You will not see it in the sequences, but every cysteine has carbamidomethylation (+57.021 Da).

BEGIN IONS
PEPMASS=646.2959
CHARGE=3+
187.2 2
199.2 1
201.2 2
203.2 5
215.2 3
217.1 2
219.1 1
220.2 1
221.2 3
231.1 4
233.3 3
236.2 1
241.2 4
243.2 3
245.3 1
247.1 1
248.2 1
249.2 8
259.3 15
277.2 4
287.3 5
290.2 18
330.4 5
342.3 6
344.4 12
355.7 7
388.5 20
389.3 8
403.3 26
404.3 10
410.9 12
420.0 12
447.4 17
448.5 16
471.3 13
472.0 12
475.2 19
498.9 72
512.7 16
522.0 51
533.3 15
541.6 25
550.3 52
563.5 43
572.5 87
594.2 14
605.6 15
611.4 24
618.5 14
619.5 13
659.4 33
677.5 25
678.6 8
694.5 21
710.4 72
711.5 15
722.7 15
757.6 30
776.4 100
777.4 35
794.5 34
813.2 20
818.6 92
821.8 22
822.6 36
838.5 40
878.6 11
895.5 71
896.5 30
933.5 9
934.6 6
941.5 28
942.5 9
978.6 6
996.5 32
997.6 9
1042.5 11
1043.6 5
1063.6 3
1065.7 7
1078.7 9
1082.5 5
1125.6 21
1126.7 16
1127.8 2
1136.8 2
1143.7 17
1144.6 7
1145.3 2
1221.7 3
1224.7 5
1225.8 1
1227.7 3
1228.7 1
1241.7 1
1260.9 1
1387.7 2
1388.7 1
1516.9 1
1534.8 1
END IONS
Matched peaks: 290.2 = y2 +DR; 403.3 = y3 +I; 710.4 = y5 +CF; 355.7 = y5(2+); 838.5 = y6 +Q; 420.0 = y6(2+); 895.5 = y7 +G; 996.5 = y8 +T; 498.9 = y8(2+); 1143.7 = y9 +F; 572.5 = y9(2+); 277.2 = b2 +[+42.0106]-FS; 594.2 = b5 +EST; 794.5 = b7 +TV; 941.5 = b8 +F; 471.3 = b8(2+); 1042.5 = b9 +T; 522.0 = b9(2+); 1227.7 = b11 +GQ; 1387.7 = b12 +C; 694.5 = b12(2+); 1534.8 = b13 +F; 533.3 = y4-NH3; 878.6 = y7-NH3; 978.6 = y8-H2O; 1125.6 = y9-H2O; 563.5 = y9-H2O(2+); 1224.7 = y10-H2O; 757.6 = y13-H2O(2+); 259.3 = b2-H2O; 475.2 = b4-H2O; 677.5 = b6-H2O; 776.4 = b7-H2O; 541.6 = b10-H2O(2+); 605.6 = b11-H2O(2+); 249.2 = a2; 550.3 = y4 or b10(2+); 404.3 = y3 isotope; 678.6 = b6-H2O isotope; 711.5 = y5 isotope; 777.4 = b7-H2O isotope; 896.5 = y7 isotope; 942.5 = b8 isotope; 997.6 = y8 isotope; 1043.6 = b9 isotope; 1126.7 = y9-H2O isotope; 1144.6 = y9 isotope; 1225.8 = y10-H2O isotope; 1228.7 = b11 isotope; 1388.7 = b12 isotope
Sequence: [+42.0106]-FSESTTVFTGQCFIDR
Assignment confidence: fairly high, 85%
Chemical formula: C85H125N21O29S; Theoretical neutral mass: 1935.8673 Da; Precursor mass error: -0.7 ppm; Intensity explained: 70%; Bonds covered: 10 of 15; Taxon: Gallus gallus

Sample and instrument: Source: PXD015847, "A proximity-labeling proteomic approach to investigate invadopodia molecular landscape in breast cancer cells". Organism(s): Homo sapiens. Conditions of this sample: strain: MDA-MB-231; material: cells; extract: avidin pulldown of biotinylated proteins. The digestion used trypsin. The instrument in this experiment was LTQ Orbitrap Velos. Fragment tolerance: 0.5 m/z.